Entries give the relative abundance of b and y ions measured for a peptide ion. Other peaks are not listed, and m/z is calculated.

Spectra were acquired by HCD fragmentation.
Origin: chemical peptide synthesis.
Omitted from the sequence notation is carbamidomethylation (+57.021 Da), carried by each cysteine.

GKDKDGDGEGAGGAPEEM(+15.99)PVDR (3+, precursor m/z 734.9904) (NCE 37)
175.12 637 y1
186.12 158 b2
195.11 32 y3 2+
243.64 56 y4 2+
290.15 116 y2
301.15 153 b3
389.21 41 y3
429.25 74 b4
451.70 70 b9 2+
480.21 164 b10 2+
486.27 999 y4
494.72 917 y8 2+
515.73 68 b11 2+
530.24 103 y9 2+
558.75 38 y10 2+
572.75 118 b13 2+
601.29 63 b6
608.27 55 b14 2+
633.30 257 y5
716.32 117 b7
744.33 61 y15 2+
762.35 453 y6
773.34 93 b8
830.35 67 y17 2+
891.39 313 y7
902.39 180 b9
959.41 196 b10
988.44 953 y8
1030.44 162 b11
1059.48 40 y9
1087.47 55 b12
1116.50 63 y10
1144.49 135 b13
1173.52 81 y11
1215.52 330 b14

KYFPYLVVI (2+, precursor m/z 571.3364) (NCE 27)
132.10 209 y1
231.17 345 y2
406.72 97 b6 2+
439.23 63 b3
456.25 52 b7 2+
699.35 138 b5
812.43 570 b6
911.50 999 b7
1010.57 237 b8

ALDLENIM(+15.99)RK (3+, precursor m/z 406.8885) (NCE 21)
147.11 2 y1
185.13 81 b2
300.16 15 b3
303.21 2 y2
339.19 9 y5 2+
403.71 27 y6 2+
450.25 9 y3
460.26 96 y7 2+
517.77 999 y8 2+
563.33 5 y4
574.31 155 y9 2+
677.38 17 y5
806.42 14 y6